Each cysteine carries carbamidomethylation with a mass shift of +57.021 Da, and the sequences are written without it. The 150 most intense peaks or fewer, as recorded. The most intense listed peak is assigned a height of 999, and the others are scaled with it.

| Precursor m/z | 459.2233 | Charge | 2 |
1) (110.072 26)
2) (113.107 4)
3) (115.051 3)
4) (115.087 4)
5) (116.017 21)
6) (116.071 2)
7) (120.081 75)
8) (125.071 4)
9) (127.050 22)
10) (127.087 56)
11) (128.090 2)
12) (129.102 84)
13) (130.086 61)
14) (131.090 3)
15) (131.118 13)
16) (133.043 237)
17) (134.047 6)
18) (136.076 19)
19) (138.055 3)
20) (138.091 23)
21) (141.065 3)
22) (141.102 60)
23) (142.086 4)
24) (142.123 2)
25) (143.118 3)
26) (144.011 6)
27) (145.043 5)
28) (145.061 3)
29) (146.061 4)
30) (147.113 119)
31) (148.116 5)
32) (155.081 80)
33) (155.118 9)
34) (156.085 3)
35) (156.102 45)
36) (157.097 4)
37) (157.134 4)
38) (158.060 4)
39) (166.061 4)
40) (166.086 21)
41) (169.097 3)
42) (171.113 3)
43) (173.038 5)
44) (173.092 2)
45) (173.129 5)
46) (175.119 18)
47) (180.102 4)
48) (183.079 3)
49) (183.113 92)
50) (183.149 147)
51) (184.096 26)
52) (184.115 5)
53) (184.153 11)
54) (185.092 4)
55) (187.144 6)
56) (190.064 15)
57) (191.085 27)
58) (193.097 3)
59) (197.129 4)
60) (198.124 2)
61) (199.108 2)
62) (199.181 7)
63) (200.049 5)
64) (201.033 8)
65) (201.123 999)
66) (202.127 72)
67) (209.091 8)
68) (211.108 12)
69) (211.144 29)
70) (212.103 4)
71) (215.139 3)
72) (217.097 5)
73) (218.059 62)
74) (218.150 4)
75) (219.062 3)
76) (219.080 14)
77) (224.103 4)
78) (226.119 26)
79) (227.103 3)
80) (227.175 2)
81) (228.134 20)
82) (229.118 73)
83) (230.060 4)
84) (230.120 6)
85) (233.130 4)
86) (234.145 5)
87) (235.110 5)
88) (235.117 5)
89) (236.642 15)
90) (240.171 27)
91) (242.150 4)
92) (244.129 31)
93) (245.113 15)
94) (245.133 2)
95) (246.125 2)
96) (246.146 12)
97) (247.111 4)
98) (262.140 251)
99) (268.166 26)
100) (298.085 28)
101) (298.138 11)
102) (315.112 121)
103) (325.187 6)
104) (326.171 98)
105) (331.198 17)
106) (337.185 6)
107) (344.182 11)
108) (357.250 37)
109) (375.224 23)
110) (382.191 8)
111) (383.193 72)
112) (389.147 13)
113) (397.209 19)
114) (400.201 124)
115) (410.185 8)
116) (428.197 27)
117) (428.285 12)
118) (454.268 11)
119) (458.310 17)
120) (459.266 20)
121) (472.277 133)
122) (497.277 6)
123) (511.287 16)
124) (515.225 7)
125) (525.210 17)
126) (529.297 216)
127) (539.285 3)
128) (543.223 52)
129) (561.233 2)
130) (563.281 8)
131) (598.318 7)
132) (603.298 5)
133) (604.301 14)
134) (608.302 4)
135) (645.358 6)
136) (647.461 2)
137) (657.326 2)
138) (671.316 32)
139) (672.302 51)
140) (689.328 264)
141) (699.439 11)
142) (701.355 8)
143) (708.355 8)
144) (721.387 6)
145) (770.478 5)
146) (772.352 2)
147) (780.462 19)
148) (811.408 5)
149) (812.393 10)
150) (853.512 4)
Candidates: {"DLCGPIDK": 0.98}
Elemental formula: C38H64N10O14S
Precursor mass error: -0.4 ppm
Intensity explained: 74%
Bond coverage: 6 of 7
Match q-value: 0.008
Protein's organism: Spodoptera frugiperda
Observed mass: 916.432 Da
Residues the ladder does not order: D1-L2
Peaks accounted for:
m/z 127.087: internal GP-CO
m/z 128.090: internal GP-CO isotope
m/z 129.102: y1-H2O+
m/z 130.086: y1-NH3+
m/z 131.090: y1-NH3+ isotope
m/z 133.043: Imm-C(cam)
m/z 134.047: Imm-C(cam) isotope
m/z 147.113: y1+
m/z 148.116: y1+ isotope
m/z 155.081: internal GP
m/z 156.085: internal GP isotope
m/z 183.149: internal PI-CO
m/z 184.153: internal PI-CO isotope
m/z 190.064: internal CG-CO
m/z 201.123: a2+
m/z 202.127: a2+ isotope
m/z 211.108: b2-H2O+
m/z 211.144: internal PI
m/z 218.059: internal CG
m/z 219.062: internal CG isotope
m/z 229.118: b2+
m/z 230.120: b2+ isotope
m/z 236.642: y4++
m/z 244.129: y2-H2O+
m/z 245.113: y2-NH3+
m/z 245.133: y2-H2O+ isotope
m/z 262.140: y2+
m/z 268.166: internal GPI
m/z 315.112: internal CGP
m/z 326.171: internal PID
m/z 375.224: y3+
m/z 383.193: internal GPID
m/z 389.147: b3+
m/z 428.197: internal LCGP
m/z 454.268: y4-H2O+
m/z 472.277: y4+
m/z 511.287: y5-H2O+
m/z 515.225: a5+
m/z 525.210: b5-H2O+
m/z 529.297: y5+
m/z 543.223: b5+
m/z 671.316: y6-H2O+
m/z 672.302: y6-NH3+
m/z 689.328: y6+

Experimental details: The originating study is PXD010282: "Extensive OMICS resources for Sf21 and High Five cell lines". Species in the dataset: Spodoptera frugiperda and Trichoplusia ni. The sample: strain: Sf21; material: cells; extract: tryptic peptides, high pH reversed-phase prefractionated; method: MaxQuant Andromeda peak list, HCD FTMS. enzyme=trypsin. Where isotope peaks gave a fragment's charge, it was converted to its singly charged m/z.